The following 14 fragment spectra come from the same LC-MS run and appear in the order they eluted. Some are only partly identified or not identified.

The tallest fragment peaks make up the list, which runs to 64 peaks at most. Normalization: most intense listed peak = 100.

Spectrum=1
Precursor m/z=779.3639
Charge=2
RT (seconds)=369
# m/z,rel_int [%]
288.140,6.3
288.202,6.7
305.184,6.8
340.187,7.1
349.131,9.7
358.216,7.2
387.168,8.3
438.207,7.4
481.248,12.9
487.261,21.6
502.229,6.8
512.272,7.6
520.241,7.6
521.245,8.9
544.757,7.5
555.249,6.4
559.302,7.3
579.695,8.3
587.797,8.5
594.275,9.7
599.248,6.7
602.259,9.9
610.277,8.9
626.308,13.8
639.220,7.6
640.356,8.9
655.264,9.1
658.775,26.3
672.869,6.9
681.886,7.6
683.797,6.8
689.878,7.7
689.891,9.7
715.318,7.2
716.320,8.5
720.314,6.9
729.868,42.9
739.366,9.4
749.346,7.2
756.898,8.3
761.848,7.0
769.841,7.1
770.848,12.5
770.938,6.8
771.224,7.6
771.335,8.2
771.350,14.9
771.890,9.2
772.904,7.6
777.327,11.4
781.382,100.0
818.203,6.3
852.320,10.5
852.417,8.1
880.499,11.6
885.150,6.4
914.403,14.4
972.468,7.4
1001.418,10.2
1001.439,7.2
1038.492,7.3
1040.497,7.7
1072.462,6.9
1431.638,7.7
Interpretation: KLDEASHAADESER, confident
Error: +4.2 ppm
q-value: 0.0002
Termini: one end was not made by the enzyme
Peak annotations: b3-17 340.187, y4-18 502.229, y4 520.241, b6-18 626.308, y12(2+) 658.775, b13-17(2+) 683.797, y13(2+) 715.318, parent-17(2+) 770.848, y7 777.327, b7 781.382, b8 852.417, y8 914.403, y9 1001.418, b10 1038.492, y10 1072.462

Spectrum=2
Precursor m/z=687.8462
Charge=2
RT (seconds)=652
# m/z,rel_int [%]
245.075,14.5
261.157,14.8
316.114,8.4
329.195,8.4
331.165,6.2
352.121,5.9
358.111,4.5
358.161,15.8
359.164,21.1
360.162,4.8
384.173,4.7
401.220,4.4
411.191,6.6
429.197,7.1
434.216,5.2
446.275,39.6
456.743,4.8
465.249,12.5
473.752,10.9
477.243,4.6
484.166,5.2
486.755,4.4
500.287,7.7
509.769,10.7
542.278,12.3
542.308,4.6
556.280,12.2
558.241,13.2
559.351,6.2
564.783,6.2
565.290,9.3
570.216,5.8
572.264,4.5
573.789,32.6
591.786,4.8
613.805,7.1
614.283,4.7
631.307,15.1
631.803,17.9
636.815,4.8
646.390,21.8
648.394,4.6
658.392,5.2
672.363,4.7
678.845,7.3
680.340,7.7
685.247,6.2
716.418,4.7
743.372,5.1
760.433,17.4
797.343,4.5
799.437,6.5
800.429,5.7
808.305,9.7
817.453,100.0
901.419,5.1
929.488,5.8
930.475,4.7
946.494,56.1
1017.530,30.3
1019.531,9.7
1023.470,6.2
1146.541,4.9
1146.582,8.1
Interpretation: LDEAEGNSLK[+57.0215]GGK, leaning
Peak annotations: int DE 245.075, y3 261.157, int DEA 316.114, b3 358.161, b4-18 411.191, b4 429.197, y4 446.275, y9(2+) 473.752, int NSLK[+57.0215] 500.287, b5 558.241, y5 559.351, y11-18(2+) 564.783, y11(2+) 573.789, y12(2+) 631.307, y12(2+) iso1 631.803, y6 646.390, parent-18(2+) 678.845, y7 760.433, y8-18 799.437, y8-17 800.429, y8 817.453, y9 946.494, y10 1017.530, y11 1146.582

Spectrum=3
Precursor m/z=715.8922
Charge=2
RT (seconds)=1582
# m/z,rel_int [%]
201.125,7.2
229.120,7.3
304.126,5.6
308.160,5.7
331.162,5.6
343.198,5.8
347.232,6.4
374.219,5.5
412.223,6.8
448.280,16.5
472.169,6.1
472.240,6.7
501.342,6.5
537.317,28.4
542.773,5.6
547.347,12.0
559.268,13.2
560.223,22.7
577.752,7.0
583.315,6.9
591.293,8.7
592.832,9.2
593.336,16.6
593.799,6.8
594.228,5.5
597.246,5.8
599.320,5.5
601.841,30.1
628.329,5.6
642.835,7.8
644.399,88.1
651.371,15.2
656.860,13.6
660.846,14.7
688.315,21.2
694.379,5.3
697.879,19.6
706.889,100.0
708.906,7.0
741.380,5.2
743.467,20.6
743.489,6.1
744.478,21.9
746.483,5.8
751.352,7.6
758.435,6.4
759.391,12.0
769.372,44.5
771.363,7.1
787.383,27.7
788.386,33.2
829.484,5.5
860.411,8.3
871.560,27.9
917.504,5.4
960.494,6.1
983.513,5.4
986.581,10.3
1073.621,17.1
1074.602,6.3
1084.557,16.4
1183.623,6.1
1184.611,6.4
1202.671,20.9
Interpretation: not identified

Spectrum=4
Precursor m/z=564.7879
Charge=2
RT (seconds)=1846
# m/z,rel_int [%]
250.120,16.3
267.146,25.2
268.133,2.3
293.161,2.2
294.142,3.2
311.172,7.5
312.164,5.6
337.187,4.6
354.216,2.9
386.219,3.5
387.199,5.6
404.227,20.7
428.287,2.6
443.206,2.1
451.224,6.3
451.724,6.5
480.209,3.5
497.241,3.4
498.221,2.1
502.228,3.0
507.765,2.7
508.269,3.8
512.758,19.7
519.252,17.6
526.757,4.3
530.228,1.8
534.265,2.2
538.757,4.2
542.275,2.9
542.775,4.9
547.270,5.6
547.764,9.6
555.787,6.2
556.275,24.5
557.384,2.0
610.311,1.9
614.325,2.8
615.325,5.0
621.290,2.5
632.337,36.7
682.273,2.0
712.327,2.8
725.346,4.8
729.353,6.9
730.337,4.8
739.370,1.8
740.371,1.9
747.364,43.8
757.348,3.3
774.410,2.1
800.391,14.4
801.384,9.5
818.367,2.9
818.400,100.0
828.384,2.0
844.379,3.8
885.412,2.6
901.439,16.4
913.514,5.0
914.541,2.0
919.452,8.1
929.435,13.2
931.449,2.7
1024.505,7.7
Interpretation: NLT[-18.0106]ADLDQTR, fairly confident
Error: +3.7 ppm
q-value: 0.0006
Peak annotations: b3-18 293.161, b3-17 294.142, b3 311.172, y3-18 386.219, y3-17 387.199, y3 404.227, y8(2+) 451.224, y8(2+) iso1 451.724, b5-17 480.209, b5 497.241, y4-17 502.228, y9(2+) 507.765, y4 519.252, parent-18(2+) 555.787, parent-17(2+) 556.275, y5-18 614.325, y5 632.337, b7 725.346, y6-18 729.353, y6-17 730.337, y6 747.364, y7-18 800.391, y7 818.400, y8 901.439

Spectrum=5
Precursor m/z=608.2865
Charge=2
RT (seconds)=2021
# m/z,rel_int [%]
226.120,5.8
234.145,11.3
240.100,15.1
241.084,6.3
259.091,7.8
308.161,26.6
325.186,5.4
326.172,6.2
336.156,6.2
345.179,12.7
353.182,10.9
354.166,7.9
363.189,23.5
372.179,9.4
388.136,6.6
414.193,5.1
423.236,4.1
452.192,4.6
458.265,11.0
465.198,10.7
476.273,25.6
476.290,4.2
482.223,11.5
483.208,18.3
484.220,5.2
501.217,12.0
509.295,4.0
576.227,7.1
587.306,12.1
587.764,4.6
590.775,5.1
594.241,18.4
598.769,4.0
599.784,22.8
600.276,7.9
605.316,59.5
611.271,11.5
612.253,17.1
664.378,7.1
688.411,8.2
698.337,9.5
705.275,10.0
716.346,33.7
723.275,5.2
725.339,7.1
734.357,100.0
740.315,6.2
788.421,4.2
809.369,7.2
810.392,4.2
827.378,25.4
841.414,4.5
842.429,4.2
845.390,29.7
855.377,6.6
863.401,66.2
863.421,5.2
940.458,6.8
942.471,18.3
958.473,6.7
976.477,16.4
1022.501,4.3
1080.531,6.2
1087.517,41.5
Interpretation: [-18.0106]-EQLEEELESK, leaning
Peak annotations: y2 234.145, b2 240.100, int EE-18 241.084, int EE 259.091, a3 325.186, b3-17 336.156, y3-18 345.179, b3 353.182, int LEE-18 354.166, y3 363.189, int LEE 372.179, int EEE 388.136, y4-18 458.265, b4-17 465.198, y4 476.273, b4 482.223, int LEEE 501.217, y5-18 587.306, b5-17 594.241, parent-17(2+) 599.784, y5 605.316, b5 611.271, y6-18 716.346, b6-17 723.275, y6 734.357, b6 740.315, y7-18 845.390, y7 863.401, y8-18 958.473, y8 976.477, y9-17 1087.517

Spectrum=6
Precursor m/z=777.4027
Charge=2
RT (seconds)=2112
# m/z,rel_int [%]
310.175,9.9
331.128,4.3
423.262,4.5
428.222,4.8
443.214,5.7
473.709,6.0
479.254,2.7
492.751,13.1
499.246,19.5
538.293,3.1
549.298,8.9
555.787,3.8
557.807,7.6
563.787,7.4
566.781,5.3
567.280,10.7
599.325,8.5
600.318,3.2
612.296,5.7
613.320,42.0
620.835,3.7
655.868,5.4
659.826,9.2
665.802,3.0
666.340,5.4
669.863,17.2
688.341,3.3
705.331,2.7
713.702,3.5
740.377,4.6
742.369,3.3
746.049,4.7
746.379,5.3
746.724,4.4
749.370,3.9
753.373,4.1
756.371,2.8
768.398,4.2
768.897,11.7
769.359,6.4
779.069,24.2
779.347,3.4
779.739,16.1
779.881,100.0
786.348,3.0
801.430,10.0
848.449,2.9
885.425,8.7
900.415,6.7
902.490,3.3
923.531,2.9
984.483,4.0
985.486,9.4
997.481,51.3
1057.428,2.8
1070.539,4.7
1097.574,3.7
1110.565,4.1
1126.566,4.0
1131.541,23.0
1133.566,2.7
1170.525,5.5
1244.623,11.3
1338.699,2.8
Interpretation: unknown

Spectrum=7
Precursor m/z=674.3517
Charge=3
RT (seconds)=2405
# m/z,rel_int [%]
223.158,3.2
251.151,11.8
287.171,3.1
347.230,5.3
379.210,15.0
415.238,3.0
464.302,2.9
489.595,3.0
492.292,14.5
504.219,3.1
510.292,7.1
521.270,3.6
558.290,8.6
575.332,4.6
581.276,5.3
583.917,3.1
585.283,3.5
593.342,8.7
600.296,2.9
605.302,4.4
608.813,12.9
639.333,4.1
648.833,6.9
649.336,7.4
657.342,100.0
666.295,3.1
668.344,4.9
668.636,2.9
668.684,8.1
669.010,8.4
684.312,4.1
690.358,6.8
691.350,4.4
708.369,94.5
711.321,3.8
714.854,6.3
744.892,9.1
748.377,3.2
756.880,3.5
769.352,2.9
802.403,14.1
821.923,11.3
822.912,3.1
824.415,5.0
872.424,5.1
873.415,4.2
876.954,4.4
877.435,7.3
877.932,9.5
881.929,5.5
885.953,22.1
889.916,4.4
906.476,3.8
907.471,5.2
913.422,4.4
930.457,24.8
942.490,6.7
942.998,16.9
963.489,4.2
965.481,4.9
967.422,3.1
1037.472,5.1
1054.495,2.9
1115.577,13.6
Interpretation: HLQLTDVS[+27.9949]GQKEYYAIK, doubtful
Peak annotations: a2 223.158, b2 251.151, b3 379.210, a4 464.302, b4 492.292, b5-18 575.332, b5 593.342, y11-17(2+) 648.833, y11-17(2+) iso1 649.336, y11(2+) 657.342, parent-18(3+) 668.344, parent-18(3+) iso1 668.684, b6-18 690.358, b6 708.369, y12(2+) 714.854, y14(2+) 821.923, b15-18(2+) 872.424, y15-18(2+) 876.954, y15-17(2+) 877.435, y15-17(2+) iso1 877.932, y15(2+) 885.953, y16(2+) 942.490

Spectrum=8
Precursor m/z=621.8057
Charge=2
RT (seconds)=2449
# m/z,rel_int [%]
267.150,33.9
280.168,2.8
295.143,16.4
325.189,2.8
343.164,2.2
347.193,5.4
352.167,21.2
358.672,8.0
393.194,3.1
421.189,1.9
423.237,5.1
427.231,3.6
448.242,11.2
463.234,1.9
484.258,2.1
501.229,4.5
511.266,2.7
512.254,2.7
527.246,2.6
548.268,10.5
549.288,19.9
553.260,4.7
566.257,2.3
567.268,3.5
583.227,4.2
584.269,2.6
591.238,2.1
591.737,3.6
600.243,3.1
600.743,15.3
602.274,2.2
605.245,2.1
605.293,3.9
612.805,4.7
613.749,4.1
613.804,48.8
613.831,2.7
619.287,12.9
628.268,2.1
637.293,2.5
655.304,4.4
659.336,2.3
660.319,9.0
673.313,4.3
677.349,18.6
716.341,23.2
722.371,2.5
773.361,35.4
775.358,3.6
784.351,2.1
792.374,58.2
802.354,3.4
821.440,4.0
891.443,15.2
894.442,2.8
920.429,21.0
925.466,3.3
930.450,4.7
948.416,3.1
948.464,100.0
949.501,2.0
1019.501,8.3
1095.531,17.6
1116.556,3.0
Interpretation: FFGVDQTTAEK, confident
Error: +3.2 ppm
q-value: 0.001
Termini: one end was not made by the enzyme
Peak annotations: a2 267.150, b2 295.143, int VDQ 343.164, y3 347.193, b3 352.167, y4 448.242, y10(2+) 548.268, y5 549.288, b5 566.257, parent-18(2+) 612.805, y6-18 659.336, y6-17 660.319, y6 677.349, y7 792.374, y8 891.443, y9-18 930.450, y9 948.464, y10 1095.531

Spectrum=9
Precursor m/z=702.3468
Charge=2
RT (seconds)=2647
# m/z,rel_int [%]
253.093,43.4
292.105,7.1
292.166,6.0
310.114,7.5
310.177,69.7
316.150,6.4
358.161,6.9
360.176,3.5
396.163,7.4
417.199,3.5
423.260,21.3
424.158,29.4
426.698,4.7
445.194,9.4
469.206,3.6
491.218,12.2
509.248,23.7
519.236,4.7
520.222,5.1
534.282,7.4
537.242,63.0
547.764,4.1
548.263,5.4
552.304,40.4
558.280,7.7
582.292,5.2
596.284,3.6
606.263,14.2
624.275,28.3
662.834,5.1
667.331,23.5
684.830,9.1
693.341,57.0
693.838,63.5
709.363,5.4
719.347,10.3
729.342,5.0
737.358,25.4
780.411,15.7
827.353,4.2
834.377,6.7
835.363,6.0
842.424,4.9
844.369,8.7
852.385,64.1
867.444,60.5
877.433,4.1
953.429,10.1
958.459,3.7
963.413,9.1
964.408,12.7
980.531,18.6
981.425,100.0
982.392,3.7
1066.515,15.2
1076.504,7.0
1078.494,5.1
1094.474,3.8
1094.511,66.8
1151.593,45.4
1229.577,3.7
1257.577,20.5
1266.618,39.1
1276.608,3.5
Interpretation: none found

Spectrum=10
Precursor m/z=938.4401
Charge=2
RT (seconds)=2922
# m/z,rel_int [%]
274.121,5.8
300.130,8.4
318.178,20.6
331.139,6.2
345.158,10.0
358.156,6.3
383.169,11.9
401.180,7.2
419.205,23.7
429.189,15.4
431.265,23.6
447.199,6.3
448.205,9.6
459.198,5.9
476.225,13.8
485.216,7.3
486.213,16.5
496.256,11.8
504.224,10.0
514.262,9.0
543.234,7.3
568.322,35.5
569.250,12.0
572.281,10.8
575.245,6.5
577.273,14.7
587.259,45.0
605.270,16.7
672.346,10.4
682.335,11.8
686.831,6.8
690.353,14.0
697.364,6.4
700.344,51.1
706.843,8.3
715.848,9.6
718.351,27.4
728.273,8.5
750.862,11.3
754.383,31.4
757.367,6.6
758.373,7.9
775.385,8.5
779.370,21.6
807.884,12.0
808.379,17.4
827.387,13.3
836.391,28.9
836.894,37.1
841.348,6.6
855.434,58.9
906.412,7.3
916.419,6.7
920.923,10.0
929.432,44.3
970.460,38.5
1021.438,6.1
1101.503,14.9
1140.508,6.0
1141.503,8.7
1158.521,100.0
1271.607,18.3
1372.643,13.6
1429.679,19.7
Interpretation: GFGGGAGTLGMDTGEHLGNK, confident
Error: +4.0 ppm
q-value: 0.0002
Termini: one end was not made by the enzyme
Peak annotations: y3 318.178, b5-18 358.156, a6 419.205, b6-18 429.189, y4 431.265, b6 447.199, a7 476.225, b7-18 486.213, b7 504.224, y5 568.322, a8 577.273, b8-18 587.259, b8 605.270, y13(2+) 686.831, a9 690.353, y6 697.364, b9-18 700.344, b9 718.351, y15(2+) 750.862, y7 754.383, b10-18 757.367, b10 775.385, y16(2+) 779.370, y17(2+) 807.884, y17(2+) iso1 808.379, y18-18(2+) 827.387, y18(2+) 836.391, y18(2+) iso1 836.894, y8 855.434, b11 906.412, parent-18(2+) 929.432, y9 970.460, b12 1021.438, y10 1101.503, y11-18 1140.508, y11-17 1141.503, y11 1158.521, y12 1271.607, y13 1372.643, y14 1429.679

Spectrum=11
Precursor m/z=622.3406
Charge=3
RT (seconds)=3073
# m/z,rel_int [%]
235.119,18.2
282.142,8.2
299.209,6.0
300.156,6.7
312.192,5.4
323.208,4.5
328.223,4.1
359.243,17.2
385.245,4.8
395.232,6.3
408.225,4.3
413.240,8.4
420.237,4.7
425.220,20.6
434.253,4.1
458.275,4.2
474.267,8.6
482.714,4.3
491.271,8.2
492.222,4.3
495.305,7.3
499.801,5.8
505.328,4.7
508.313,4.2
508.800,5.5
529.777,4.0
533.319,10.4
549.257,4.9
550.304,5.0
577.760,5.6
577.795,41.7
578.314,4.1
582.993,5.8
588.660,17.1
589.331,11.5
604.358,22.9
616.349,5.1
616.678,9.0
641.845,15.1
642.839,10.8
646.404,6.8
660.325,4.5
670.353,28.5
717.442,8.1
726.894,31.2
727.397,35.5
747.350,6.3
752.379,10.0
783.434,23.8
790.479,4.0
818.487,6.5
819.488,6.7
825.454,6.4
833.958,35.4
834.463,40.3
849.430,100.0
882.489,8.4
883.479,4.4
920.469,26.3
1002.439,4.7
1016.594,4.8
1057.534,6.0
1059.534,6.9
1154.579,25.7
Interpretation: none found

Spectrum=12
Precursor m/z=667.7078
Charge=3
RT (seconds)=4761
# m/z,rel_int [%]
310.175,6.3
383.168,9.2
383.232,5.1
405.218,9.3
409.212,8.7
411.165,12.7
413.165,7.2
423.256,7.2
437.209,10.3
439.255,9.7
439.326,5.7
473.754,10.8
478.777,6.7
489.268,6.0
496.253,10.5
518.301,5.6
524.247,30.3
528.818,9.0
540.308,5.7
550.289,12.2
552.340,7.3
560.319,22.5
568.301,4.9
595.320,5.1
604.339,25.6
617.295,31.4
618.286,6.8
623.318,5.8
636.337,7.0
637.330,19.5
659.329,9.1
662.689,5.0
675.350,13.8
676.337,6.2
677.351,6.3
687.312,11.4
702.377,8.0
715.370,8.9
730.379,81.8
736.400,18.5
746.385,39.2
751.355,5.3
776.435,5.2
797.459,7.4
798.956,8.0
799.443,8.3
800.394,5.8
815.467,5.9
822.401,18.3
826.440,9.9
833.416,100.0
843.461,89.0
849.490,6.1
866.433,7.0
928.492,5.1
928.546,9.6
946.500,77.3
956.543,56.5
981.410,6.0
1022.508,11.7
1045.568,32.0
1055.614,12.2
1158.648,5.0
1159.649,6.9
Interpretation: no confident match

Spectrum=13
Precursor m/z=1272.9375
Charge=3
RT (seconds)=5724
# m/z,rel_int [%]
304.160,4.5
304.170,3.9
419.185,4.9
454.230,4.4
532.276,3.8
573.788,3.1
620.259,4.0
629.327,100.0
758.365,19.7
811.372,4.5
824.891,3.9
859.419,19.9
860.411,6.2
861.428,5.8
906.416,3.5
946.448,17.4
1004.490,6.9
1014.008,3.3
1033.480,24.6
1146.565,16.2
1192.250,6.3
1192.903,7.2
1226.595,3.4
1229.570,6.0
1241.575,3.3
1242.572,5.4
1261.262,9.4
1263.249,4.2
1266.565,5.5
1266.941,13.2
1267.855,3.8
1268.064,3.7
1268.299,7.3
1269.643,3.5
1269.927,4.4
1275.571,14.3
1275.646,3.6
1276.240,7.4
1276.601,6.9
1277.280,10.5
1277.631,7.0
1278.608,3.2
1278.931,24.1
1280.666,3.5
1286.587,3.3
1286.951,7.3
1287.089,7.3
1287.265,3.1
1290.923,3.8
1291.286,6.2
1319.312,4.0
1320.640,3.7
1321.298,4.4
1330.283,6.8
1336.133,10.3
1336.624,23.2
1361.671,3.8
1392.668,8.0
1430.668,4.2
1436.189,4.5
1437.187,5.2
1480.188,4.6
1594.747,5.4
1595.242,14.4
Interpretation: SE[+14.0157]PIEQVFPHEDILYLTSESENVLSSTEPLDER, doubtful / SEPIE[+14.0157]QVFPHEDILYLTSESENVLSSTEPLDER, doubtful
Localization is not certain.
Peak annotations for the first candidate: y2 304.160, y3 419.185, y4 532.276, y10(2+) 573.788, y5 629.327, y6 758.365, y7 859.419, y8 946.448, b17-18(2+) 1004.490, y9 1033.480, y10 1146.565, b21(2+) 1229.570, parent-18(3+) 1266.941, b22(2+) 1286.587, b22(2+) iso1 1287.089, b23(2+) 1336.133, b23(2+) iso1 1336.624, b24(2+) 1392.668, b25(2+) 1436.189, y25(2+) 1437.187, b28(2+) 1594.747, b28(2+) iso1 1595.242

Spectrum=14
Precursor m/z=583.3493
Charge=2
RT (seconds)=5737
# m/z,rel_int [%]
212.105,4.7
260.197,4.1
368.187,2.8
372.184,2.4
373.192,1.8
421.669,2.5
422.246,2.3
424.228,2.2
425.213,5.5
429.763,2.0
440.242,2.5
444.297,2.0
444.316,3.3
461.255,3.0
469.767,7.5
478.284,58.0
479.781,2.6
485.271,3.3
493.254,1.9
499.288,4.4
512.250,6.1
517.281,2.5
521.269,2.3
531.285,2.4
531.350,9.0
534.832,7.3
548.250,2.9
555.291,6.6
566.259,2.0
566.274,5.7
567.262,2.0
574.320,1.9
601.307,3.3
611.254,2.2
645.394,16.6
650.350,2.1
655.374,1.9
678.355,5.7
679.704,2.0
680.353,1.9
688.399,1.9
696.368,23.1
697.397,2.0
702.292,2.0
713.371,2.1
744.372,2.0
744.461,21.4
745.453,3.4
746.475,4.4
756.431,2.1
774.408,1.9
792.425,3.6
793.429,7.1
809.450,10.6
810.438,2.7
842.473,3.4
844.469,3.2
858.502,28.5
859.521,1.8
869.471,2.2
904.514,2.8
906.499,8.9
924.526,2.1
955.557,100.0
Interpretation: PLPNVNSAILK, confident
Error: -2.2 ppm
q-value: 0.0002
Termini: one end was not made by the enzyme
Peak annotations: int PN 212.105, y2 260.197, b4 422.246, int PNVN 425.213, y8(2+) 429.763, y4 444.316, y9-17(2+) 469.767, y9(2+) 478.284, int PNVNS 512.250, y5 531.350, y10(2+) 534.832, y6 645.394, y7 744.461, b8 793.429, y8 858.502, b9 906.499, y9 955.557

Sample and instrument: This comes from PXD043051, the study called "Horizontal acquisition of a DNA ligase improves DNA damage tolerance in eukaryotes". The analysed material came from Adineta vaga. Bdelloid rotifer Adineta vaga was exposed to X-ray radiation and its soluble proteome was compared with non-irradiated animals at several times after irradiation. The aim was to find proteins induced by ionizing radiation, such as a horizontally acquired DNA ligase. The sample: material: whole animal soluble protein extract. Protease: trypsin. What were the spectra measured on? timsTOF Pro.